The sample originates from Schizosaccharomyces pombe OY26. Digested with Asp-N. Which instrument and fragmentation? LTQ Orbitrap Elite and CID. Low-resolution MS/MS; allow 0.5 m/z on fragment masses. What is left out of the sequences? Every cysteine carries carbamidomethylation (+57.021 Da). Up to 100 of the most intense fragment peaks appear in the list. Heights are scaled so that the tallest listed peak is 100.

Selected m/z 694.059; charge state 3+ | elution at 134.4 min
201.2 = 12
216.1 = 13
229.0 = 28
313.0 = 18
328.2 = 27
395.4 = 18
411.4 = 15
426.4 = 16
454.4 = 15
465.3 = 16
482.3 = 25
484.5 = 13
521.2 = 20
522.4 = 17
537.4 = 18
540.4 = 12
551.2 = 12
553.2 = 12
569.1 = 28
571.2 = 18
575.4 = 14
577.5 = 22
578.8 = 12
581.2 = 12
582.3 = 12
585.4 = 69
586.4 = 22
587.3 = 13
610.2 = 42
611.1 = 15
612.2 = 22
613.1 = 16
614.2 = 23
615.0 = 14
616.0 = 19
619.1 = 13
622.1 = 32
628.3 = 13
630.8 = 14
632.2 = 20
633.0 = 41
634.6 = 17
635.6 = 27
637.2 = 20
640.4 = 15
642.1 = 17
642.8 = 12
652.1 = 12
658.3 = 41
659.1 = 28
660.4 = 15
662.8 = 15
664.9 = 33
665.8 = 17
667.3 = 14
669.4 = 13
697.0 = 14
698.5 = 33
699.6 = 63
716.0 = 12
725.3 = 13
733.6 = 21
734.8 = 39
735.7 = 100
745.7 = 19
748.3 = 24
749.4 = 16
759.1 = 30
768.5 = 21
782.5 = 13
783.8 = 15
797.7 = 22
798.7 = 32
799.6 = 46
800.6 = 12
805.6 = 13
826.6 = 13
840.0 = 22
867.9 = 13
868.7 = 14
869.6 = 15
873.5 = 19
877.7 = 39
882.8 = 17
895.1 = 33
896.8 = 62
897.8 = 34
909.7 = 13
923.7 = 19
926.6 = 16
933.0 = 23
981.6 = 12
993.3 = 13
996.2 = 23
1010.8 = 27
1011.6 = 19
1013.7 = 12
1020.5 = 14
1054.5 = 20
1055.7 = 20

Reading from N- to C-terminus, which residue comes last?
Alanine, written A.

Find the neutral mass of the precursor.
2079.155 Da, which is the difference m/z − 1.00728 multiplied by 3.

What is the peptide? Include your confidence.
DLVSGIIQALGSQVSPLLAQA
ID confidence: 99%

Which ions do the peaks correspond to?
a2 or y2-NH3 = 201.2, b3 = 328.2, b5-H2O = 454.4, b6 = 585.4, b6 13C = 586.4, b13-H2O^2 = 633.0, b13^2 = 642.1, b7 = 698.5, y7 = 699.6, b15^2 = 734.8, b16^2 = 783.8, y8 = 798.7, b8 = 826.6, b18^2 = 896.8, y9 = 926.6, b20^2 = 996.2, b10 = 1010.8, b10 13C = 1011.6, y10 = 1013.7

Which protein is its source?
Importin subunit beta-2 (kap104, O14089), residues 666 to 686.

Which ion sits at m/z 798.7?
For m/z 798.7, the assignment is y8: the last 8 residues (VSPLLAQA), charge 1+.